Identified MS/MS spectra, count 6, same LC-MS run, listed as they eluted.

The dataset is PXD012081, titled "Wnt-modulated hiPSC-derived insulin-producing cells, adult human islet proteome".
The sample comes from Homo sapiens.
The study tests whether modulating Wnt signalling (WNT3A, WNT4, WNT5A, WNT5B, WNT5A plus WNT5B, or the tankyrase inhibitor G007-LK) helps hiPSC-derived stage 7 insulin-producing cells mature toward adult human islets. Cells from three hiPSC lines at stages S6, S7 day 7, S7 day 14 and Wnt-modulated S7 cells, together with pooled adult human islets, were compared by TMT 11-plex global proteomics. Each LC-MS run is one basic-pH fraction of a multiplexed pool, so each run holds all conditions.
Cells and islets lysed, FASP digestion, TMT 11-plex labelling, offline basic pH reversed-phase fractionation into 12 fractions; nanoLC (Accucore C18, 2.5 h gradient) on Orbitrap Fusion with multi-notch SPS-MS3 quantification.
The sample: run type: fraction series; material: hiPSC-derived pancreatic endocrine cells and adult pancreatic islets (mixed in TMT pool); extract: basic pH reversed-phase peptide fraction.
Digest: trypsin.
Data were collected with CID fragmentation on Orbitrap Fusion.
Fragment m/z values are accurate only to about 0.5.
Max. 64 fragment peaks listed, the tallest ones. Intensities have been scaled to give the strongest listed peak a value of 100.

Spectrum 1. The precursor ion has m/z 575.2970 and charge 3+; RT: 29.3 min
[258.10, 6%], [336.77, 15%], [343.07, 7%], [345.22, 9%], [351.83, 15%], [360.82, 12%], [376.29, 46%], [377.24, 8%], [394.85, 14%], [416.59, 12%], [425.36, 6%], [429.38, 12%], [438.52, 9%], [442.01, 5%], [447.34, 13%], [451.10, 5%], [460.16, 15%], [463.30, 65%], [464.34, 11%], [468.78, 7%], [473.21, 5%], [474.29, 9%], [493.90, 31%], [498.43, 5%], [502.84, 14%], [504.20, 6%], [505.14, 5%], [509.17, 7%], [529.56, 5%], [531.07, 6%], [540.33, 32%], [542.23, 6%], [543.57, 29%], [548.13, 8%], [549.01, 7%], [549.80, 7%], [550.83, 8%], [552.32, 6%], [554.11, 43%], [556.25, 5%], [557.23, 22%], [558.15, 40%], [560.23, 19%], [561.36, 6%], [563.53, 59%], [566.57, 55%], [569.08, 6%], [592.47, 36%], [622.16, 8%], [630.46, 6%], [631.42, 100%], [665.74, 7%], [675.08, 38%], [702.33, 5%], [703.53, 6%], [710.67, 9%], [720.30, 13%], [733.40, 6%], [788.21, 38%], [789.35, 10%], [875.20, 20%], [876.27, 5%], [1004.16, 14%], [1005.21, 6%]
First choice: [+229.1629]-SDQDLSEQESK[+229.1629], 99%
Peak annotations:
[258.10, 6%] (?), [336.77, 15%] (?), [343.07, 7%] (?), [345.22, 9%] (?), [351.83, 15%] (?), [360.82, 12%] (y4^2), [376.29, 46%] (y1), [377.24, 8%] (y1 isotope), [394.85, 14%] (b5^2), [416.59, 12%] (?), [425.36, 6%] (y5^2), [429.38, 12%] (b6-H2O^2), [438.52, 9%] (b6^2), [442.01, 5%] (?), [447.34, 13%] (?), [451.10, 5%] (?), [460.16, 15%] (?), [463.30, 65%] (y2), [464.34, 11%] (y2 isotope), [468.78, 7%] (y6^2), [473.21, 5%] (?), [474.29, 9%] (?), [493.90, 31%] (b7-H2O^2), [498.43, 5%] (?), [502.84, 14%] (b7^2), [504.20, 6%] (?), [505.14, 5%] (?), [509.17, 7%] (?), [529.56, 5%] (?), [531.07, 6%] (?), [540.33, 32%] (?), [542.23, 6%] (b3-H2O), [543.57, 29%] (?), [548.13, 8%] (?), [549.01, 7%] (?), [549.80, 7%] (?), [550.83, 8%] (?), [552.32, 6%] (?), [554.11, 43%] (?), [556.25, 5%] (?), [557.23, 22%] (?), [558.15, 40%] (?), [560.23, 19%] (b3), [561.36, 6%] (b3 isotope), [563.53, 59%] (?), [566.57, 55%] (b8^2), [569.08, 6%] (?), [592.47, 36%] (y3), [622.16, 8%] (b9-H2O^2), [630.46, 6%] (?), [631.42, 100%] (b9^2), [665.74, 7%] (b10-H2O^2), [675.08, 38%] (b4 or b10^2), [702.33, 5%] (y4-H2O), [703.53, 6%] (?), [710.67, 9%] (?), [720.30, 13%] (y4), [733.40, 6%] (?), [788.21, 38%] (b5), [789.35, 10%] (b5 isotope), [875.20, 20%] (b6), [876.27, 5%] (b6 isotope), [1004.16, 14%] (?), [1005.21, 6%] (?)

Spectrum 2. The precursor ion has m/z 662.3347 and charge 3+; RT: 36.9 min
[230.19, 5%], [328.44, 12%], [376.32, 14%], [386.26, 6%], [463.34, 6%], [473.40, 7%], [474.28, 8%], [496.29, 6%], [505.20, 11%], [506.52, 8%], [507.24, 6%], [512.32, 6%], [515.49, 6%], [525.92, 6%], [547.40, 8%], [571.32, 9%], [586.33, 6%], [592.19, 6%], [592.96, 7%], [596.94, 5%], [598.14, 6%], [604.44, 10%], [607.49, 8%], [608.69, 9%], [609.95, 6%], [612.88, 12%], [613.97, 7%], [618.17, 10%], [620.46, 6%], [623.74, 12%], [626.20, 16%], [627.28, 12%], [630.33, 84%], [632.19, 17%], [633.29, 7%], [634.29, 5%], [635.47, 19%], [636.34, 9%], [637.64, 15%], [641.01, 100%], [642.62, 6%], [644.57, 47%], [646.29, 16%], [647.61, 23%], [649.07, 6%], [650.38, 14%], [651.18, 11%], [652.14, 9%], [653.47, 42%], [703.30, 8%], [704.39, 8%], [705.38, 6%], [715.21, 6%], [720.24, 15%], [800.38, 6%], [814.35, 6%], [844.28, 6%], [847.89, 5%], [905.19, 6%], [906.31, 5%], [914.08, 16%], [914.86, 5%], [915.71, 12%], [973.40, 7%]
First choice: [+229.1629]-EVGAEEEANGDRLPGGR, 90%
Peak annotations:
[230.19, 5%] (?), [328.44, 12%] (y6^2), [376.32, 14%] (?), [386.26, 6%] (y4), [463.34, 6%] (?), [473.40, 7%] (?), [474.28, 8%] (?), [496.29, 6%] (?), [505.20, 11%] (?), [506.52, 8%] (?), [507.24, 6%] (?), [512.32, 6%] (?), [515.49, 6%] (b3), [525.92, 6%] (?), [547.40, 8%] (?), [571.32, 9%] (y11^2), [586.33, 6%] (b4), [592.19, 6%] (?), [592.96, 7%] (?), [596.94, 5%] (?), [598.14, 6%] (?), [604.44, 10%] (?), [607.49, 8%] (?), [608.69, 9%] (b10^2), [609.95, 6%] (?), [612.88, 12%] (?), [613.97, 7%] (?), [618.17, 10%] (?), [620.46, 6%] (?), [623.74, 12%] (?), [626.20, 16%] (?), [627.28, 12%] (?), [630.33, 84%] (?), [632.19, 17%] (?), [633.29, 7%] (?), [634.29, 5%] (?), [635.47, 19%] (?), [636.34, 9%] (?), [637.64, 15%] (?), [641.01, 100%] (?), [642.62, 6%] (?), [644.57, 47%] (?), [646.29, 16%] (?), [647.61, 23%] (?), [649.07, 6%] (?), [650.38, 14%] (?), [651.18, 11%] (?), [652.14, 9%] (?), [653.47, 42%] (?), [703.30, 8%] (?), [704.39, 8%] (?), [705.38, 6%] (?), [715.21, 6%] (?), [720.24, 15%] (?), [800.38, 6%] (b13^2), [814.35, 6%] (?), [844.28, 6%] (b6), [847.89, 5%] (?), [905.19, 6%] (?), [906.31, 5%] (?), [914.08, 16%] (?), [914.86, 5%] (?), [915.71, 12%] (?), [973.40, 7%] (b7)

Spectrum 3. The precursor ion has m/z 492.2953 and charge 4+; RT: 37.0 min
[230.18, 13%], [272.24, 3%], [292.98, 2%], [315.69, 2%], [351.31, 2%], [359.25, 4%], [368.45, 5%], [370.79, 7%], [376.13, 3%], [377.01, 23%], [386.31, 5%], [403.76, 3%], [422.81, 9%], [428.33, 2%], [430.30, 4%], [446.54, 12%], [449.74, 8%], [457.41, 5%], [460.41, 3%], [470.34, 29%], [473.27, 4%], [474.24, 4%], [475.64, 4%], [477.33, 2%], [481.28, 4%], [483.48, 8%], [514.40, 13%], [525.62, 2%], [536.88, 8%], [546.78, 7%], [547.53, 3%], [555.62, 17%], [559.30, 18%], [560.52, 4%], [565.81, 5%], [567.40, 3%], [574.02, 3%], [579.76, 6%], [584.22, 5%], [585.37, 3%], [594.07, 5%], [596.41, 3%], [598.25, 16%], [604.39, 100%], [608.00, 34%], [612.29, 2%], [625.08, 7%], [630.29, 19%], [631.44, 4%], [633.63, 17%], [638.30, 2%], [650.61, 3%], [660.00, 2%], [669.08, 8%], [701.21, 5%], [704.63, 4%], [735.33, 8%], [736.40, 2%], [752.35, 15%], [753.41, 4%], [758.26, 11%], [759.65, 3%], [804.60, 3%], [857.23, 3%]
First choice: [+229.1629]-EAEAAGVK[+229.1629]PAGVRPR, 99%
Peak annotations:
[230.18, 13%] (?), [272.24, 3%] (y2), [292.98, 2%] (?), [315.69, 2%] (?), [351.31, 2%] (?), [359.25, 4%] (b1), [368.45, 5%] (?), [370.79, 7%] (?), [376.13, 3%] (?), [377.01, 23%] (y7^2), [386.31, 5%] (?), [403.76, 3%] (?), [422.81, 9%] (y10^3), [428.33, 2%] (y3), [430.30, 4%] (b2), [446.54, 12%] (y11^3), [449.74, 8%] (?), [457.41, 5%] (?), [460.41, 3%] (?), [470.34, 29%] (y12^3), [473.27, 4%] (?), [474.24, 4%] (?), [475.64, 4%] (?), [477.33, 2%] (?), [481.28, 4%] (?), [483.48, 8%] (?), [514.40, 13%] (?), [525.62, 2%] (?), [536.88, 8%] (y14^3), [546.78, 7%] (?), [547.53, 3%] (?), [555.62, 17%] (y8^2), [559.30, 18%] (b3), [560.52, 4%] (?), [565.81, 5%] (?), [567.40, 3%] (?), [574.02, 3%] (?), [579.76, 6%] (?), [584.22, 5%] (y5), [585.37, 3%] (?), [594.07, 5%] (?), [596.41, 3%] (?), [598.25, 16%] (b14^3), [604.39, 100%] (?), [608.00, 34%] (b8^2), [612.29, 2%] (b4-H2O), [625.08, 7%] (?), [630.29, 19%] (b4), [631.44, 4%] (b4 isotope), [633.63, 17%] (y10^2), [638.30, 2%] (?), [650.61, 3%] (?), [660.00, 2%] (?), [669.08, 8%] (?), [701.21, 5%] (b5), [704.63, 4%] (?), [735.33, 8%] (y7-NH3), [736.40, 2%] (y7-NH3 isotope), [752.35, 15%] (y7), [753.41, 4%] (y7 isotope), [758.26, 11%] (b6), [759.65, 3%] (?), [804.60, 3%] (?), [857.23, 3%] (?)

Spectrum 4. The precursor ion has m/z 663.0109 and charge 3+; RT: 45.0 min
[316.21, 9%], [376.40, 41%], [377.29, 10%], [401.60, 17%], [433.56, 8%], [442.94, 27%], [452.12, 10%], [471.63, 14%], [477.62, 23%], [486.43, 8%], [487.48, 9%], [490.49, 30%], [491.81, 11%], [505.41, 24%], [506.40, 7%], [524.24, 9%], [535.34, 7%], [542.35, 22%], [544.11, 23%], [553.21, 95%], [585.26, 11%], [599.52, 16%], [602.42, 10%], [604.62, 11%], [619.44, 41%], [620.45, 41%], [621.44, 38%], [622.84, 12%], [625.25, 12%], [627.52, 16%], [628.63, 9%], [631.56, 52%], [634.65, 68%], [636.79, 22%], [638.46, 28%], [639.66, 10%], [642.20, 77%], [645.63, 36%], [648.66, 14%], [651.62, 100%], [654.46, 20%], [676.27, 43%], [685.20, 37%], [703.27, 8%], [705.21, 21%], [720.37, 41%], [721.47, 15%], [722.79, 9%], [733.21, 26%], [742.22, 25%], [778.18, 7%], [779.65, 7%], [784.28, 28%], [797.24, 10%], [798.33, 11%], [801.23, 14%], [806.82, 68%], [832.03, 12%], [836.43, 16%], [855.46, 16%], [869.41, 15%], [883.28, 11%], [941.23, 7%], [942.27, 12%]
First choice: [+229.1629]-GHTLYTSDYTNEK[+229.1629], 99%
Peak annotations:
[316.21, 9%] (?), [376.40, 41%] (y1), [377.29, 10%] (y1 isotope), [401.60, 17%] (?), [433.56, 8%] (?), [442.94, 27%] (?), [452.12, 10%] (?), [471.63, 14%] (?), [477.62, 23%] (?), [486.43, 8%] (b7-H2O^2), [487.48, 9%] (?), [490.49, 30%] (?), [491.81, 11%] (?), [505.41, 24%] (y2), [506.40, 7%] (y2 isotope), [524.24, 9%] (?), [535.34, 7%] (?), [542.35, 22%] (?), [544.11, 23%] (?), [553.21, 95%] (b8^2), [585.26, 11%] (?), [599.52, 16%] (?), [602.42, 10%] (y3-NH3), [604.62, 11%] (?), [619.44, 41%] (y3), [620.45, 41%] (b4-H2O), [621.44, 38%] (?), [622.84, 12%] (?), [625.25, 12%] (?), [627.52, 16%] (?), [628.63, 9%] (?), [631.56, 52%] (?), [634.65, 68%] (b9^2), [636.79, 22%] (?), [638.46, 28%] (b4), [639.66, 10%] (?), [642.20, 77%] (?), [645.63, 36%] (?), [648.66, 14%] (?), [651.62, 100%] (?), [654.46, 20%] (?), [676.27, 43%] (?), [685.20, 37%] (b10^2), [703.27, 8%] (?), [705.21, 21%] (?), [720.37, 41%] (y4), [721.47, 15%] (y4 isotope), [722.79, 9%] (?), [733.21, 26%] (?), [742.22, 25%] (b11^2), [778.18, 7%] (?), [779.65, 7%] (?), [784.28, 28%] (?), [797.24, 10%] (?), [798.33, 11%] (?), [801.23, 14%] (?), [806.82, 68%] (b12^2), [832.03, 12%] (?), [836.43, 16%] (?), [855.46, 16%] (?), [869.41, 15%] (?), [883.28, 11%] (?), [941.23, 7%] (?), [942.27, 12%] (?)

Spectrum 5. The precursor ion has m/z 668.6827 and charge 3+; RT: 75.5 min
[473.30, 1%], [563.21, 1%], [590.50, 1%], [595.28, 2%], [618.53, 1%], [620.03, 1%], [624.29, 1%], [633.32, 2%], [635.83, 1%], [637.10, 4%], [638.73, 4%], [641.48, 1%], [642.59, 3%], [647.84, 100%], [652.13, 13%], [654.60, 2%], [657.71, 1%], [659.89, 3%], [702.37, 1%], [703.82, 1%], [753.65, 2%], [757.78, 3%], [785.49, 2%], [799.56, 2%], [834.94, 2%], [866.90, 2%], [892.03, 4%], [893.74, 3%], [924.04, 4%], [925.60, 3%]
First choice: [+229.1629]-LM[+15.9949]PDK[+229.1629]ESMYYPR, 95%
Peak annotations:
[473.30, 1%] (?), [563.21, 1%] (?), [590.50, 1%] (?), [595.28, 2%] (?), [618.53, 1%] (?), [620.03, 1%] (?), [624.29, 1%] (?), [633.32, 2%] (?), [635.83, 1%] (?), [637.10, 4%] (?), [638.73, 4%] (b7^2), [641.48, 1%] (?), [642.59, 3%] (?), [647.84, 100%] (?), [652.13, 13%] (y8^2), [654.60, 2%] (?), [657.71, 1%] (?), [659.89, 3%] (?), [702.37, 1%] (?), [703.82, 1%] (?), [753.65, 2%] (?), [757.78, 3%] (y10^2), [785.49, 2%] (?), [799.56, 2%] (?), [834.94, 2%] (?), [866.90, 2%] (?), [892.03, 4%] (?), [893.74, 3%] (?), [924.04, 4%] (?), [925.60, 3%] (?)

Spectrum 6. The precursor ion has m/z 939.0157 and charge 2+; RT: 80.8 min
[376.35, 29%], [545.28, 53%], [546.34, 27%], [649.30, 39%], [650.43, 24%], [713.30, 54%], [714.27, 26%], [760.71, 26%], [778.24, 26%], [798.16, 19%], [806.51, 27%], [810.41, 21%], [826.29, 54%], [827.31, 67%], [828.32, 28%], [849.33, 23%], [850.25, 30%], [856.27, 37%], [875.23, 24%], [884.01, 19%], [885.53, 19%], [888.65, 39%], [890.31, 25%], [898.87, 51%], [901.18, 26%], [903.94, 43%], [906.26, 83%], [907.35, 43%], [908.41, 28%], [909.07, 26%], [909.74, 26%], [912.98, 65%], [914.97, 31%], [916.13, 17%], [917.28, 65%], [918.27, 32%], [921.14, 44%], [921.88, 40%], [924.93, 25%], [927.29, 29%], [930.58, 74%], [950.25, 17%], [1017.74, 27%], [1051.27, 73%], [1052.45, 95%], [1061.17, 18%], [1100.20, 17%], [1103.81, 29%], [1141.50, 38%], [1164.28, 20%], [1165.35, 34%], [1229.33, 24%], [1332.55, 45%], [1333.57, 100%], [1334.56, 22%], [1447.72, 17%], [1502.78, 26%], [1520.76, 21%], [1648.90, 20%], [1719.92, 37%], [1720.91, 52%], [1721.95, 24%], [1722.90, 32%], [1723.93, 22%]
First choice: [+229.1629]-SNNPAITTAEC[+57.0215]LK[+229.1629], 99%
Peak annotations:
[376.35, 29%] (y1), [545.28, 53%] (b3), [546.34, 27%] (?), [649.30, 39%] (y3), [650.43, 24%] (?), [713.30, 54%] (b5), [714.27, 26%] (b5 isotope), [760.71, 26%] (?), [778.24, 26%] (y4), [798.16, 19%] (?), [806.51, 27%] (?), [810.41, 21%] (?), [826.29, 54%] (b6), [827.31, 67%] (?), [828.32, 28%] (?), [849.33, 23%] (y5), [850.25, 30%] (?), [856.27, 37%] (?), [875.23, 24%] (?), [884.01, 19%] (?), [885.53, 19%] (?), [888.65, 39%] (?), [890.31, 25%] (?), [898.87, 51%] (?), [901.18, 26%] (?), [903.94, 43%] (?), [906.26, 83%] (?), [907.35, 43%] (?), [908.41, 28%] (?), [909.07, 26%] (?), [909.74, 26%] (?), [912.98, 65%] (?), [914.97, 31%] (?), [916.13, 17%] (?), [917.28, 65%] (?), [918.27, 32%] (?), [921.14, 44%] (?), [921.88, 40%] (?), [924.93, 25%] (?), [927.29, 29%] (b7), [930.58, 74%] (?), [950.25, 17%] (y6), [1017.74, 27%] (?), [1051.27, 73%] (y7), [1052.45, 95%] (?), [1061.17, 18%] (?), [1100.20, 17%] (?), [1103.81, 29%] (?), [1141.50, 38%] (?), [1164.28, 20%] (?), [1165.35, 34%] (?), [1229.33, 24%] (?), [1332.55, 45%] (y10), [1333.57, 100%] (?), [1334.56, 22%] (?), [1447.72, 17%] (?), [1502.78, 26%] (?), [1520.76, 21%] (?), [1648.90, 20%] (?), [1719.92, 37%] (?), [1720.91, 52%] (?), [1721.95, 24%] (?), [1722.90, 32%] (?), [1723.93, 22%] (?)